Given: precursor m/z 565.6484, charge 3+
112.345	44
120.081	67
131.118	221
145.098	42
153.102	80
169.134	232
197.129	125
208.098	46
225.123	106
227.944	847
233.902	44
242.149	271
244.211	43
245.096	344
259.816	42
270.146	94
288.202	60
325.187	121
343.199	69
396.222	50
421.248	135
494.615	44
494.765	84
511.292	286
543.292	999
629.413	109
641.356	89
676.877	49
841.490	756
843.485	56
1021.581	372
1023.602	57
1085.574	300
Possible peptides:
- LQTAPVPM[Oxidation]PDLKNVR, high
Matched intensity: 73%
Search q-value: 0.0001
Protein: Microtubule-associated protein tau (Mapt, P10637)
Residues: 535-549
Protein's organism: Mus musculus
Stretches of unproven order: L1-Q2, P9-D10, L11-R15
Fragment assignments:
y9++	543.29
y7	841.49
y9-CH4SO	1021.58
int. PM[Oxidation]	245.10
y9	1085.57
b5	511.29
b2	242.15
int. PV-CO	169.13
y7++	421.25
int. PV	197.13
b3-H2O	325.19
y5	629.41
b2-NH3	225.12
int. TAP	270.15
y11++	641.36
y8++	494.77
b3	343.20
b4-H2O	396.22
y12++	676.88

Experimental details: Species listed for the study: Mus musculus and Heterocephalus glaber. Experimental condition: extract: in-gel tryptic digest. Digestion of the proteins employed trypsin. Mass spectrometer: Orbitrap Exploris 480. Fragmentation method: HCD.